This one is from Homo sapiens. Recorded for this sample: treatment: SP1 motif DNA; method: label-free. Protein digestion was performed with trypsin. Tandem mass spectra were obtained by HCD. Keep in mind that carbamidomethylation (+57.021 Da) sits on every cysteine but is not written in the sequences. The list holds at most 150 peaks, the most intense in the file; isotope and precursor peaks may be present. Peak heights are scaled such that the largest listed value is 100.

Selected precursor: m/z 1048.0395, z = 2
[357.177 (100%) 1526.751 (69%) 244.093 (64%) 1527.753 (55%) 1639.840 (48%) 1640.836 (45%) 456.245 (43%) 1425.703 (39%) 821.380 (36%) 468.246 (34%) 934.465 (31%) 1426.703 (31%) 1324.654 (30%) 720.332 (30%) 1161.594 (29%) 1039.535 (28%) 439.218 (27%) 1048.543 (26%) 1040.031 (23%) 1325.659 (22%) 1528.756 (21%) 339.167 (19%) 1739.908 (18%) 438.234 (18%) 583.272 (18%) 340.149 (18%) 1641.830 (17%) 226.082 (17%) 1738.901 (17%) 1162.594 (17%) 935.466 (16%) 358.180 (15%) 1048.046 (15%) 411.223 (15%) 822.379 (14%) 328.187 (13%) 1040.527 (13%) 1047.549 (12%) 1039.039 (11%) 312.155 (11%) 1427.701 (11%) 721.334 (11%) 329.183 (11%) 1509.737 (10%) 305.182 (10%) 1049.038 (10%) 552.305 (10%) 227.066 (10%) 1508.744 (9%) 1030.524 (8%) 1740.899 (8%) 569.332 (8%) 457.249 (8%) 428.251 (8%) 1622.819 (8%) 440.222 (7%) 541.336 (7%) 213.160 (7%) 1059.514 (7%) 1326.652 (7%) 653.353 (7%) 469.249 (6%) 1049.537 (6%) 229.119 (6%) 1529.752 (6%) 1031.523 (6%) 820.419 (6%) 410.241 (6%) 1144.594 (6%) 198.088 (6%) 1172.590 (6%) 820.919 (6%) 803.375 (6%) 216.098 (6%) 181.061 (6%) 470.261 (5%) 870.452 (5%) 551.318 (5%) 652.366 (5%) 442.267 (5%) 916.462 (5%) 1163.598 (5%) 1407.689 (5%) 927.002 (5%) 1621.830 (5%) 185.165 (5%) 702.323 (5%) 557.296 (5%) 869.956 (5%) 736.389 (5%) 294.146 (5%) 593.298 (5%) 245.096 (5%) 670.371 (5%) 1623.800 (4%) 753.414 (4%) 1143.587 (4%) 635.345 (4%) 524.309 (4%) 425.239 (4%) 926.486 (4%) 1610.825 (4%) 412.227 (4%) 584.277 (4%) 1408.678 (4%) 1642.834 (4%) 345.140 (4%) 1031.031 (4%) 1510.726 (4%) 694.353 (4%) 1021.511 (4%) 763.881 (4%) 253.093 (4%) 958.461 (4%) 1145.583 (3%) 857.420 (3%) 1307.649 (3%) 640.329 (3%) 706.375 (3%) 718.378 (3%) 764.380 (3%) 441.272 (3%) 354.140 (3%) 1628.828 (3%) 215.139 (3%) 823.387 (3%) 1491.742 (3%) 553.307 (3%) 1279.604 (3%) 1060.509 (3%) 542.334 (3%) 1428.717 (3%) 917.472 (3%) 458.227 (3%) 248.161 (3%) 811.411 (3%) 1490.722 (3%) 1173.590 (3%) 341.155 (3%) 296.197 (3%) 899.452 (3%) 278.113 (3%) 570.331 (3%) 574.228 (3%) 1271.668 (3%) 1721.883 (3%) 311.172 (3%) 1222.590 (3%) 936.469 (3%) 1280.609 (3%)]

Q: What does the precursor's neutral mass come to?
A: 2094.064 Da, calculated as (m/z − 1.00728) × 2.

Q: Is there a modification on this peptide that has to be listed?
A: None.

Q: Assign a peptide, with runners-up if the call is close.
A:
1. QDIVLTTYNILTHDYGTK (prob. 0.99)

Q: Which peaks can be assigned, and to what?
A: internal IV-CO at 185.165, internal IV at 213.160, internal LT at 215.139, a(2) at 216.098, b(2)-H2O at 226.082, b(2)-NH3 at 227.066, internal DI at 229.119, b(2) at 244.093, b(2) isotope at 245.096, y(2) at 248.161, internal HD at 253.093, internal YN at 278.113, y(3) at 305.182, internal DIV at 328.187, a(3) at 329.183, b(3)-H2O at 339.167, b(3)-NH3 at 340.149, b(3)-NH3 isotope at 341.155, internal THD at 354.140, b(3) at 357.177, b(3) isotope at 358.180, a(4) at 428.251, b(4)-H2O at 438.234, b(4)-NH3 at 439.218, b(4)-NH3 isotope at 440.222, internal DIVL at 441.272, internal NILT at 442.267, b(4) at 456.245, b(4) isotope at 457.249, y(4) at 468.246, y(4) isotope at 469.249, a(5) at 541.336, a(5) isotope at 542.334, b(5)-H2O at 551.318, b(5)-NH3 at 552.305, b(5)-NH3 isotope at 553.307, b(5) at 569.332, b(5) isotope at 570.331, y(5) at 583.272, y(5) isotope at 584.277, b(6)-H2O at 652.366, b(6)-NH3 at 653.353, b(6) at 670.371, y(6)-H2O at 702.323, y(6) at 720.332, y(6) isotope at 721.334, b(7)-H2O at 753.414, y(13)²⁺ at 763.881, y(13)²⁺ isotope at 764.380, y(7)-H2O at 803.375, y(14)-H2O²⁺ at 811.411, y(14)²⁺ at 820.419, y(14)²⁺ isotope at 820.919, y(7) at 821.380, y(7) isotope at 822.379, y(7) 2nd isotope at 823.387, y(15)²⁺ at 869.956, y(15)²⁺ isotope at 870.452, y(8) at 934.465, y(8) isotope at 935.466, y(8) 2nd isotope at 936.469, b(9)-H2O at 1030.524, b(9)-H2O isotope at 1031.523, prec-H2O²⁺ at 1039.039, prec-NH3²⁺ at 1039.535, prec-NH3²⁺ isotope at 1040.031, prec-NH3²⁺ 2nd isotope at 1040.527, prec²⁺ at 1048.046, prec²⁺ isotope at 1048.543, prec²⁺ 2nd isotope at 1049.038, prec²⁺ 3rd isotope at 1049.537, b(10)-NH3 at 1144.594, y(11) at 1324.654, y(11) isotope at 1325.659, y(11) 2nd isotope at 1326.652, y(12)-H2O at 1407.689, y(12) at 1425.703, y(12) isotope at 1426.703, y(12) 2nd isotope at 1427.701, y(12) 3rd isotope at 1428.717, y(13)-H2O at 1508.744, y(13)-H2O isotope at 1509.737, y(13) at 1526.751, y(13) isotope at 1527.753, y(13) 2nd isotope at 1528.756, y(13) 3rd isotope at 1529.752, y(14)-H2O at 1621.830, y(14)-NH3 at 1622.819, y(14) at 1639.840, y(14) isotope at 1640.836, y(14) 2nd isotope at 1641.830, y(14) 3rd isotope at 1642.834, y(15)-NH3 at 1721.883, y(15) at 1738.901, y(15) isotope at 1739.908, y(15) 2nd isotope at 1740.899

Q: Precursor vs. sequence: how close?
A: Referenced to the computed m/z of 1048.0389, the error is +0.5 ppm.

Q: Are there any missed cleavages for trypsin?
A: It has none.